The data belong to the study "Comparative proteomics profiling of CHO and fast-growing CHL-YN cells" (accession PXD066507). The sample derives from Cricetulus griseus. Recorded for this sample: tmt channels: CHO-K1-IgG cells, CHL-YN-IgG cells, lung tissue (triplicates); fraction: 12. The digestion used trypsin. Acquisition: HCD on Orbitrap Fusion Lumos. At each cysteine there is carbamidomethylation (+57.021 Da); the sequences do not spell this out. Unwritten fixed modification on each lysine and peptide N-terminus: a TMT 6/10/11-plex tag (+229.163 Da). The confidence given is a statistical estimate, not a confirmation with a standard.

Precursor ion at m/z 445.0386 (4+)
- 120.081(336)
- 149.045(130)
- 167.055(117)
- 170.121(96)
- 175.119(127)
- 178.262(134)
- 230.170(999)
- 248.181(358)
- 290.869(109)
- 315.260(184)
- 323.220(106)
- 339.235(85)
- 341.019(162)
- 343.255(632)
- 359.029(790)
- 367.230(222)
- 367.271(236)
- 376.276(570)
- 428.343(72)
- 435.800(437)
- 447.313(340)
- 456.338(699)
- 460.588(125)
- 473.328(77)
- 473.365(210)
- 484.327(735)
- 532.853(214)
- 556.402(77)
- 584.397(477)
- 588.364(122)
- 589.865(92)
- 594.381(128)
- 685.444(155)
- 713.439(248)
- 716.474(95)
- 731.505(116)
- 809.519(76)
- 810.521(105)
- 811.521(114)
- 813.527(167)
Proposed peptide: IIQEPPHKK (confidence 99%)
Modifications: only the fixed ones
Formula: C74[13C]12H144N17[15N]3O19
Mass error: +1.3 ppm
Matched intensity: 59%
Bonds covered: 8 of 8
Protein match: Transcription elongation regulator 1 (Tcerg1, A0A9J7FCG0)
Location: 577-585
Taxon: Cricetulus griseus
Neutral mass: 1776.125 Da
Order not shown by the fragments: none
Fragment annotation:
| m/z | ion |
|---|---|
| 230.17 | intact tag |
| 484.33 | y4^2 |
| 456.34 | b2 |
| 343.26 | b1 |
| 376.28 | y1 |
| 584.40 | b3 |
| 435.80 | y3^2 |
| 713.44 | b4 |
| 367.27 | y2^2 |
| 532.85 | y5^2 |
| 315.26 | a1 |
| 685.44 | a4 |
| 588.36 | y6-H2O^2 |
| 290.87 | y3^3 |
| 323.22 | y4^3 |
| 556.40 | a3 |
| 428.34 | a2 |